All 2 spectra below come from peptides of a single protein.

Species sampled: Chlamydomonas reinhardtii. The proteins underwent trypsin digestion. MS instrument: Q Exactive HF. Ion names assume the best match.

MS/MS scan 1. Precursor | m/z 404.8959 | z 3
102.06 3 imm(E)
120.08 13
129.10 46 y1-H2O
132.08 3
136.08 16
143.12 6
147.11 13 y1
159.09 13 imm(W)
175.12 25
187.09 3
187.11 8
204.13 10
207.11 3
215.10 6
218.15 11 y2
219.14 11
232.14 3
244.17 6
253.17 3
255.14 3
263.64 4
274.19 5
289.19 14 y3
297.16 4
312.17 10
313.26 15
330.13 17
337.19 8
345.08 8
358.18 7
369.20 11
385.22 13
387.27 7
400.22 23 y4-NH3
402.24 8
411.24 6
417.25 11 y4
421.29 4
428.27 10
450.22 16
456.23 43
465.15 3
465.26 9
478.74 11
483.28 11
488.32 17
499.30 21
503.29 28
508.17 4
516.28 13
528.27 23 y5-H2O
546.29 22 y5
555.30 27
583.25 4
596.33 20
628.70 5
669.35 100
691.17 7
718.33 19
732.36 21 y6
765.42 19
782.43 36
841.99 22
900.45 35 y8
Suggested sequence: ALKPAWEQAAK (99%)
Probable second peptide in the scan: VDDVINVSGHR [z=3] - 175.12 y1, 215.10 b2, 330.13 b3, 369.20 y3, 456.23 y4, 669.35 y6

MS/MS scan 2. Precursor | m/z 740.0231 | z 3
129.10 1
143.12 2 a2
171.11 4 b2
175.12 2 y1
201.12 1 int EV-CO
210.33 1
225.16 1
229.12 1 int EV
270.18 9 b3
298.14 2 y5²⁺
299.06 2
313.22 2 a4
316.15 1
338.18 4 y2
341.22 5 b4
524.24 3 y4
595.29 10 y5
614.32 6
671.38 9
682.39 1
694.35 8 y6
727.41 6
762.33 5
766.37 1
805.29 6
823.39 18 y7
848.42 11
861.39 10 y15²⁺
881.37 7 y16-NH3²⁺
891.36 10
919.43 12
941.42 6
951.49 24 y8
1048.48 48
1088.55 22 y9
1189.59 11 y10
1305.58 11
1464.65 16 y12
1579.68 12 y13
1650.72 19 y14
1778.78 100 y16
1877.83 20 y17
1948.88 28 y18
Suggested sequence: GIVAVGAADC(+57.02)DTHKEVAGEYR (99%)

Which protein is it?
protein disulfide-isomerase (CHLRE_07g328150v5, A8IHI1).

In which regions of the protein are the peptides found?
ALKPAWEQAAK (64-74), GIVAVGAADCDTHKEVAGEYR (78-98).

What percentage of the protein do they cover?
The peptides include 32 of the 453 residues of the protein (7%).